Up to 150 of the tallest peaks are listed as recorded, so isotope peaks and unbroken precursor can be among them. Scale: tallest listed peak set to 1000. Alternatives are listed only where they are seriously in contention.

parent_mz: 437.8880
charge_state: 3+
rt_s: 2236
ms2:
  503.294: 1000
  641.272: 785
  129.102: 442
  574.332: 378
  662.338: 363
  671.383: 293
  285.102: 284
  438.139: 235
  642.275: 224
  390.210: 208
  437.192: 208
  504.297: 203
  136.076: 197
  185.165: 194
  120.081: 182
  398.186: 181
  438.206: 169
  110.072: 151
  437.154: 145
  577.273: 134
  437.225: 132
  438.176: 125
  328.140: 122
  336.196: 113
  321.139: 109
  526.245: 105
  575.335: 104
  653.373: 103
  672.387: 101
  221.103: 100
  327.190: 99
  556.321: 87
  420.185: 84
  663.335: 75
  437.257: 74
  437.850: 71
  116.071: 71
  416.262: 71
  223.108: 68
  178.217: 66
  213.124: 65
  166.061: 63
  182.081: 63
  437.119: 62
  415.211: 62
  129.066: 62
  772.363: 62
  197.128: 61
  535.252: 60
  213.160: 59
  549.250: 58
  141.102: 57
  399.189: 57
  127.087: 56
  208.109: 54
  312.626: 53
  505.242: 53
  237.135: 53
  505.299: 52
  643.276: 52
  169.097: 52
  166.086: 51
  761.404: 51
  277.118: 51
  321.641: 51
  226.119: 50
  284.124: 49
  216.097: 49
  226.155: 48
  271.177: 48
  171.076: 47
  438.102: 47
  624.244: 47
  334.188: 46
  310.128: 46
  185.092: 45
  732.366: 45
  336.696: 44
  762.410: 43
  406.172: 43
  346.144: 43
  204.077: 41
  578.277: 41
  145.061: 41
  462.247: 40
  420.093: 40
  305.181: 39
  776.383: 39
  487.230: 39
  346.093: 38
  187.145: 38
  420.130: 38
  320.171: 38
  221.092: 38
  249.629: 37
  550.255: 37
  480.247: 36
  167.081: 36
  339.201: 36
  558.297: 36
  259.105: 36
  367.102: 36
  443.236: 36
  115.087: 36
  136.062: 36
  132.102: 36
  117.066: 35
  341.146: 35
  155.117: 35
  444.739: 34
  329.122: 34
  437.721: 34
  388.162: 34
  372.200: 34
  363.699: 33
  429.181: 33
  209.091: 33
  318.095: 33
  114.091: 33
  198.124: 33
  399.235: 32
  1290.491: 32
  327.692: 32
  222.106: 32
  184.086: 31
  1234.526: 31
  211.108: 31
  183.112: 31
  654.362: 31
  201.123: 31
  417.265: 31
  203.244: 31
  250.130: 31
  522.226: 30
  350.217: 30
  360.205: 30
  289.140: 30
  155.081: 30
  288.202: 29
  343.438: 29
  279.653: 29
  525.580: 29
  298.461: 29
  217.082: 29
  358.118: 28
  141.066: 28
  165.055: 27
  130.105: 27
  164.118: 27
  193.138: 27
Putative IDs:
  M(ox)HIQDPASQRL, very strong, 99%
Formula: C54H90N18O18S | Calculated monoisotopic mass: 1310.6401 Da | Error: +1.6 ppm | Bonds covered: 9 of 10 | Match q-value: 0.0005 | Protein: NAD kinase (NADK, O95544) | Residues: 88-98 | Species: Homo sapiens | Precursor neutral mass: 1310.642 Da
Assignments:
mz,ion
503.294,y4
641.272,b5
574.332,y5
671.383,y6
285.102,b2
642.275,b5 13C
504.297,y4 13C
398.186,b3
110.072,immonium H
577.273,b5-CH4SO
336.196,y6++
321.139,b5++
526.245,b4
575.335,y5 13C
653.373,y6-H2O
672.387,y6 13C
221.103,b2-CH4SO
327.190,y6-H2O++
556.321,y5-H2O
416.262,y3
141.102,PA-CO internal
399.189,b3 13C
312.626,b5-NH3++
505.299,y4 13C2
643.276,b5 13C2
169.097,PA internal
321.641,b5++ 13C
284.124,DPA internal
216.097,SQ internal
271.177,y2-NH3
624.244,b5-NH3
334.188,b3-CH4SO
336.696,y6++ 13C
578.277,b5-CH4SO 13C
462.247,b4-CH4SO
443.236,ASQR internal
132.102,y1
341.146,QDP internal
372.200,SQR internal
114.091,y1-H2O
399.235,y3-NH3
327.692,y6-H2O++ 13C
222.106,b2-CH4SO 13C
654.362,y6-NH3
417.265,y3 13C
288.202,y2

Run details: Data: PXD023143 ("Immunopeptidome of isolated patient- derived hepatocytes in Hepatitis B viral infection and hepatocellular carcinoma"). The biological material was derived from Homo sapiens. Sample details: extract: HLA-I bound peptides (immunoprecipitation). Digestion: none; peptides measured without protease treatment. Tandem mass spectra were obtained on Orbitrap Fusion Lumos by means of HCD fragmentation.